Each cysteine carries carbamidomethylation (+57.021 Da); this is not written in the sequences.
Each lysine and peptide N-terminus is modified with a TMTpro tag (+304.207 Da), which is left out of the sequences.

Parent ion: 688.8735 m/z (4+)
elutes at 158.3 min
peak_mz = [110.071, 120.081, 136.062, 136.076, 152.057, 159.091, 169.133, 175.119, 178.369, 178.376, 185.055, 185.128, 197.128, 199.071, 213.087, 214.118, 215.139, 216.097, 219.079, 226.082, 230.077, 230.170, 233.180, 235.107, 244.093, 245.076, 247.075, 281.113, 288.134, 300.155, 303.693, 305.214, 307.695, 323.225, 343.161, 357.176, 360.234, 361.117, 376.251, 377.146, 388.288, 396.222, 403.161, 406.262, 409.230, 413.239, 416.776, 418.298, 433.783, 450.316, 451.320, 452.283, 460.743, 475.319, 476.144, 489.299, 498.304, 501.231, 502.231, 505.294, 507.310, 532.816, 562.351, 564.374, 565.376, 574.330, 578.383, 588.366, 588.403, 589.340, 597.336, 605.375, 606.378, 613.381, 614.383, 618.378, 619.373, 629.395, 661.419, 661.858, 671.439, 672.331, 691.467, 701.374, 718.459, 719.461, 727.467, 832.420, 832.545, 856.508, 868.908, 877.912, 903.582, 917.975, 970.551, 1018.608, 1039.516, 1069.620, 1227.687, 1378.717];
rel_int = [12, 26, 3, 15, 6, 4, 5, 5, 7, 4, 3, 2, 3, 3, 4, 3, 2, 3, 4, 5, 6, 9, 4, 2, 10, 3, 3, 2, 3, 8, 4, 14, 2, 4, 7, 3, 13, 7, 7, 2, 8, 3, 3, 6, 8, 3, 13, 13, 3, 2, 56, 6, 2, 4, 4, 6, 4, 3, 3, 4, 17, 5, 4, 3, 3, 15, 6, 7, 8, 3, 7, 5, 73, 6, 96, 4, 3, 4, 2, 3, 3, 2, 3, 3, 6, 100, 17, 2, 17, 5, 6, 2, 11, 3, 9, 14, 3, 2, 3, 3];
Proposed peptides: {"TTVLLADMNDFGTVNEIYK": 0.99}
Mods: only the fixed ones
Calculated mass: 2751.4650 Da
Precursor error: -0.0 ppm
Matched intensity: 66%
Cleavages seen: 15 of 18
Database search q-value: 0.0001
Protein's organism: Mus musculus
Neutral mass: 2751.465 Da
Order taken from the database: M8-D10, G12-T13
Ion assignments:
451.32 → y1
614.38 → y2
307.70 → y2++
727.47 → y3
856.51 → y4
970.55 → y5
1069.62 → y6
1227.69 → y8
406.26 → b1
507.31 → b2
606.38 → b3
719.46 → b4
832.55 → b5
903.58 → b6
1018.61 → b7
1378.72 → b10
489.30 → b2-H2O
588.37 → b3-H2O
578.38 → a3
691.47 → a4
185.13 → int LA
214.12 → int VN
216.10 → int NE-CO
219.08 → int DM-CO
226.08 → int NE-H2O
230.08 → int ND
244.09 → int NE
247.08 → int DM
300.16 → int LAD
343.16 → int VNE
357.18 → int NEI
361.12 → int DMN
377.15 → int NDF
413.24 → int LLAD
476.14 → int DMND
120.08 → immonium F
136.08 → immonium Y
305.21 → cleaved tag

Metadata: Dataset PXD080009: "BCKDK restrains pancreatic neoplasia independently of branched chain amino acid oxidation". The biological material was derived from Mus musculus. The sample: material: pancreas tissue; extract: phosphopeptide enrichment (Fe-NTA). The protein sample was treated with trypsin for digestion. How were the spectra acquired? On Orbitrap Fusion Lumos, using HCD.